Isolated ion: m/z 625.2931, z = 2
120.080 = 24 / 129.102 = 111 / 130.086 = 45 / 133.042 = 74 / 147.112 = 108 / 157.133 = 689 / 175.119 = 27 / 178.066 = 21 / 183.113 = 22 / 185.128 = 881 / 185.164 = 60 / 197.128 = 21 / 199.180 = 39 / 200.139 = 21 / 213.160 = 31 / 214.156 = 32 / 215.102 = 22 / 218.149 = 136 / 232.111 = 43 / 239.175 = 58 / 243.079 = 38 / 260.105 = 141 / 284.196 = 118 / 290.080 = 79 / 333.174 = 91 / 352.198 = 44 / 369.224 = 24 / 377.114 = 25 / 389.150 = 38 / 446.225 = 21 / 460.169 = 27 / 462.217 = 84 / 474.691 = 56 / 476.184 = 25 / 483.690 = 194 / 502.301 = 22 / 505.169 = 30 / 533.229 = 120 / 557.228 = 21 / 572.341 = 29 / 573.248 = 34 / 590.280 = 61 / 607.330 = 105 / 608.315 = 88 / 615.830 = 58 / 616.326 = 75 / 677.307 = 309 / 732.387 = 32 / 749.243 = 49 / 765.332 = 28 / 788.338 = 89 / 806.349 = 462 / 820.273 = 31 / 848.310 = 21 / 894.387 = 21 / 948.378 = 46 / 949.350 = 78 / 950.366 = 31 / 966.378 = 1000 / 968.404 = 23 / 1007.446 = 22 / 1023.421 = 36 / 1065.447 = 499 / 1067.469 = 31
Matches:
  ALVC(+57.02)ESQEDAK [very high]
Modified residues: carbamidomethylation on C4 | Formula: C50H84N14O21S | Calculated monoisotopic mass: 1248.5656 Da | Error: +4.8 ppm | Matched intensity: 82% | Peptide ends: one end was not made by the enzyme | Order taken from the database: A1-L2
Assigned peaks: y1 = 147.112 | y2 = 218.149 | y3 = 333.174 | y4 = 462.217 | y5 = 590.280 | y6 = 677.307 | y7 = 806.349 | y8 = 966.378 | y8++ = 483.690 | y9 = 1065.447 | y9++ = 533.229 | b2 = 185.128 | b3 = 284.196 | y1-H2O = 129.102 | y1-NH3 = 130.086 | y2-H2O = 200.139 | y5-NH3 = 573.248 | y7-H2O = 788.338 | y8-NH3 = 949.350 | y8-H2O++ = 474.691 | a2 = 157.133 | internal LV-CO = 185.164 | internal LV = 213.160 | internal VC(+57.02)-CO = 232.111 | internal VC(+57.02) = 260.105 | internal C(+57.02)E = 290.080 | internal C(+57.02)ES = 377.114 | internal VC(+57.02)E = 389.150 | internal C(+57.02)ESQ = 505.169 | immonium C(cam) = 133.042

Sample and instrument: In terms of species, the sample is from Caenorhabditis elegans. Recorded for this sample: material: embryos; treatment: heat stress (26 °C); extract: GFP-Trap immunoprecipitation. Peptides were generated by digestion with trypsin. Spectra were recorded on Orbitrap Exploris 480 using HCD fragmentation.